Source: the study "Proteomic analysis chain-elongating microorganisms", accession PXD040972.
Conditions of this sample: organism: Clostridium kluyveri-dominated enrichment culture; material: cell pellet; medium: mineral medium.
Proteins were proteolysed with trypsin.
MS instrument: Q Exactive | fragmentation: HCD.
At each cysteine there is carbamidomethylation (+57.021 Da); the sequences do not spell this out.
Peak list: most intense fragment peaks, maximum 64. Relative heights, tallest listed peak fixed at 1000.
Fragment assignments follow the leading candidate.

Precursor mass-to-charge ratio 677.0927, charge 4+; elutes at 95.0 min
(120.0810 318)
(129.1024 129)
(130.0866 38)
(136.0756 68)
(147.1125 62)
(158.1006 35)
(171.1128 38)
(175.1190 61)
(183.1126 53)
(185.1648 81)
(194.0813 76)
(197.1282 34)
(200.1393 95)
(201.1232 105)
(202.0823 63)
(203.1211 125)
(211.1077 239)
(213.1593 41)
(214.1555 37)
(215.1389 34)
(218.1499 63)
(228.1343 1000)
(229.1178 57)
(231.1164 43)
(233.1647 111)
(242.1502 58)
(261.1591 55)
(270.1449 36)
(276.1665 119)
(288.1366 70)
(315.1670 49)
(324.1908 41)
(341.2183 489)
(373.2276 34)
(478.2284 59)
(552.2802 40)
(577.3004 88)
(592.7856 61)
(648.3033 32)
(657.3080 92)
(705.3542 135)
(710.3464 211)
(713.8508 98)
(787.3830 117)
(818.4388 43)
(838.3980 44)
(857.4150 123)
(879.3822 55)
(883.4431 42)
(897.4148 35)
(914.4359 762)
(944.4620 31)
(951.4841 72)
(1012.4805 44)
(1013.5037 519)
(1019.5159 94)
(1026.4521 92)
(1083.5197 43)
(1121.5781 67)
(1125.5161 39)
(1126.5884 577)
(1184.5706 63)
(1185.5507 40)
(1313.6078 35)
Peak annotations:
mz,ion
147.1125,y1 +K
218.1499,y2 +A
883.4431,y7
1012.4805,y8 +E
1083.5197,y9 +A
1184.5706,y10 +T
592.7856,y10^2+
1313.6078,y11 +E
657.3080,y11^2+
713.8508,y12^2+ +L
787.3830,y13^2+ +F
944.4620,y16^2+ +SNI
315.1670,b3 +KEG
478.2284,b4 +Y
577.3004,b5 +V
705.3542,b6 +Q
818.4388,b7 +I
1019.5159,b9 +SN
129.1024,y1-H2O
130.0866,y1-NH3
200.1393,y2-H2O
201.1232,y2-NH3
648.3033,y11-H2O^2+
341.2183,internal VQI
120.0810,imm. F
136.0756,imm. Y
Peptide candidates:
#1 KEGYVQISNIFLETAENEREHAK (confident, 99%)
Modified residues: none; Elemental formula: C118H185N33O40; Calculated monoisotopic mass: 2704.3457 Da; Mass error: -1.5 ppm; Observed mass: 2704.342 Da